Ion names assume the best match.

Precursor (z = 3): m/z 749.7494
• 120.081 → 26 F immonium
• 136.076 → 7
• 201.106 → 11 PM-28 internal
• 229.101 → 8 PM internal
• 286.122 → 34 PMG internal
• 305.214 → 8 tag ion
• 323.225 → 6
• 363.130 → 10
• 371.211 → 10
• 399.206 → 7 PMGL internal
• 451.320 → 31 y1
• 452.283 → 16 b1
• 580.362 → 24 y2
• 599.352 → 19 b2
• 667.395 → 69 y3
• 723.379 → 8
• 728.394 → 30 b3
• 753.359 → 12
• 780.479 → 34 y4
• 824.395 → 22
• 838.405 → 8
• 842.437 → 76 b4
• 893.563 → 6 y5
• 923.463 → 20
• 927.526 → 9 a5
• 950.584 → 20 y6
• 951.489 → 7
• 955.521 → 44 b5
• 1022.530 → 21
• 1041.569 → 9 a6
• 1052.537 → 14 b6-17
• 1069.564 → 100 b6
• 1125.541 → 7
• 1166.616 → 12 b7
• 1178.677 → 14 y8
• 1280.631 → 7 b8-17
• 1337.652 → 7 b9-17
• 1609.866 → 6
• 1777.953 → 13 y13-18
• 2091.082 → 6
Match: [TMTpro]-FFENLNPMGLLSEK[TMTpro]
Reliability: 99%
Matched intensity: 81%
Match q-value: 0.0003
Source protein: SOS Ras/Rho guanine nucleotide exchange factor 2 (Sos2, A0ABK0M1M3)
Position in protein: 1091-1104
Protein's organism: Rattus norvegicus
Residues the ladder does not order: none

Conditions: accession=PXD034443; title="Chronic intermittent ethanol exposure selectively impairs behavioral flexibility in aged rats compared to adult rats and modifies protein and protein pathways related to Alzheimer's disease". The sample originates from Rattus norvegicus. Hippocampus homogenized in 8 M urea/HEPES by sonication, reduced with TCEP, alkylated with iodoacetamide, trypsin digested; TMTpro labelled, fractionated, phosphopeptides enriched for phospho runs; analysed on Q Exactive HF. Sample conditions: material: hippocampus; time: aged (70 weeks old at start); tmt mix: ethanol gavage and water gavage rats; fraction: 18. The digest was prepared with trypsin. Data acquired on Q Exactive HF.